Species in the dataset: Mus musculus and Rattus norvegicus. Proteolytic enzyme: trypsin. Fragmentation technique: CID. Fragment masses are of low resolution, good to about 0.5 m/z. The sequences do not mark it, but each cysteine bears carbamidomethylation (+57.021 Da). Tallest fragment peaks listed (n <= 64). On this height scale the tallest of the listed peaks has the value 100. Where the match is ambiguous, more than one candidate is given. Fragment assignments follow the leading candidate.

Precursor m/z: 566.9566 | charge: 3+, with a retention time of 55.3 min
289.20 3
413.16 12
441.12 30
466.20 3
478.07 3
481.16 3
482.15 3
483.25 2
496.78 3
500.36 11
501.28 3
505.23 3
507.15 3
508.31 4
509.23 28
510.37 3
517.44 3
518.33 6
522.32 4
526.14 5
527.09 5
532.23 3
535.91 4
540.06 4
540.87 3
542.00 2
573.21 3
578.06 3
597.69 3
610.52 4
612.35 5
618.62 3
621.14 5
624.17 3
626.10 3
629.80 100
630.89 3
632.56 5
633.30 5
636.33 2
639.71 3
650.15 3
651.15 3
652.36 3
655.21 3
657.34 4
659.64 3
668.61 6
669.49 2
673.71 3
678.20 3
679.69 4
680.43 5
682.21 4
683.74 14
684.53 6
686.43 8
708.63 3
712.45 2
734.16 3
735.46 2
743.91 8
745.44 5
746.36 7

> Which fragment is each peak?
509.23 y8^2; 629.80 y10^2 +LQ; 441.12 b4; 682.21 b6 +LQ; 413.16 a4; 500.36 y8-H2O^2 or y4-H2O

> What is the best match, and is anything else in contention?
1) [Gln->pyro-Glu]-QTDLLQEELKQENK: 98%

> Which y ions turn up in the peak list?
y8 and y10.